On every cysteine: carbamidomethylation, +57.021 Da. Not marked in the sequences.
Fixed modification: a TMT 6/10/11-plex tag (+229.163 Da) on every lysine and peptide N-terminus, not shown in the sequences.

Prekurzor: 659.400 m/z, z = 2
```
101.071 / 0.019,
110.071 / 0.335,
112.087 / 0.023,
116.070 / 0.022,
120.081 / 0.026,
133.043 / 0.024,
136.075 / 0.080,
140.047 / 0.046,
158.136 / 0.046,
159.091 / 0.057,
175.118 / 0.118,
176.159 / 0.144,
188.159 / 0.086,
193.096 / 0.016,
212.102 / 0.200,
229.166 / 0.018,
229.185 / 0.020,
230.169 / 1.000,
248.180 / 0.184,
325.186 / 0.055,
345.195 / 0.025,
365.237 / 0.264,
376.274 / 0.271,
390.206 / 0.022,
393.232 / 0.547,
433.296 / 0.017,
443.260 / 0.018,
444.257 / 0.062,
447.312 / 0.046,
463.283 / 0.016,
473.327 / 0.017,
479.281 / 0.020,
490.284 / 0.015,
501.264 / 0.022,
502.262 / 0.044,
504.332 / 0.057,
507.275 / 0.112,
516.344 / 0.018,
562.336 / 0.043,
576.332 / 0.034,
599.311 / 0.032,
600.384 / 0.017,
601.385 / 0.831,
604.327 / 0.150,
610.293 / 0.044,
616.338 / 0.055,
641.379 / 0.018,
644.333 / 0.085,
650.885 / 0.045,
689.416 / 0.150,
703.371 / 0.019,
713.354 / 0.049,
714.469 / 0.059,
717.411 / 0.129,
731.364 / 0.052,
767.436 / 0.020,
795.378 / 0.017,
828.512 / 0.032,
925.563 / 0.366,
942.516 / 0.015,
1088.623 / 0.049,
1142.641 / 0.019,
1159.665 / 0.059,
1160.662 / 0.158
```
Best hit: YPNIPGAK, very high, 99%
Mods: only the fixed ones
Formula: C56[13C]8H102N12[15N]2O15
Theoretical neutral mass: 1316.7858 Da
Share of listed intensity explained: 65%
Backbone bonds with an ion: 7 of 7
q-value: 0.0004
Organism: Nematostella vectensis
Neutral mass: 1316.785 Da
Order not shown by the fragments: none
Ions assigned:
| m/z | ion |
|---|---|
| 136.075 | immonium Y |
| 212.102 | internal PN |
| 230.169 | tag ion |
| 325.186 | internal PNI |
| 365.237 | a1 |
| 376.274 | y1 |
| 393.232 | b1 |
| 447.312 | y2 |
| 463.283 | y7(2+) |
| 490.284 | b2 |
| 504.332 | y3 |
| 576.332 | a3 |
| 601.385 | y4 |
| 604.327 | b3 |
| 650.885 | p-17(2+) |
| 689.416 | a4 |
| 714.469 | y5 |
| 717.411 | b4 |
| 828.512 | y6 |
| 925.563 | y7 |
| 942.516 | b7 |

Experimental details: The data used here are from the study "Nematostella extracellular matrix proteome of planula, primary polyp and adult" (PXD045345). Species sampled: Nematostella vectensis. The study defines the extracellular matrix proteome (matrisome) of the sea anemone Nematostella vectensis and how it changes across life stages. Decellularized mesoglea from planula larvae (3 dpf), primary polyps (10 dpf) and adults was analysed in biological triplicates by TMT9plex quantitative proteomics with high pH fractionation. The sample: material: decellularized mesoglea (extracellular matrix). Digestion enzyme: trypsin. The instrument was Q Exactive.